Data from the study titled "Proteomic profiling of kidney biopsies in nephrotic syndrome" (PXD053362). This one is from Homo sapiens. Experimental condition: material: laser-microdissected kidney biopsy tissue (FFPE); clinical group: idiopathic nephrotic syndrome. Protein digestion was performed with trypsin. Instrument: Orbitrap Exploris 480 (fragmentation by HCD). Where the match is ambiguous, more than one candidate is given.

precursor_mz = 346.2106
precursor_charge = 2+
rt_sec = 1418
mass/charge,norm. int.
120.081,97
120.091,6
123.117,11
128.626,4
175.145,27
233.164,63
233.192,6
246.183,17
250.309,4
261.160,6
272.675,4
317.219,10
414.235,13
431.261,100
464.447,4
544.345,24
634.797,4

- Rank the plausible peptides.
  FLIGKGG, 0.85

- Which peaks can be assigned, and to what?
  b4 (431.261); imm(F) (120.081); a2 (233.164); y6 (544.345); y5-NH3 (414.235); b2 (261.160); y6++ (272.675)

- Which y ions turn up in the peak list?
  y6.

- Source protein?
  Vigilin (HDLBP, Q00341), residues 741 to 747.

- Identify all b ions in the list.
  b2 and b4.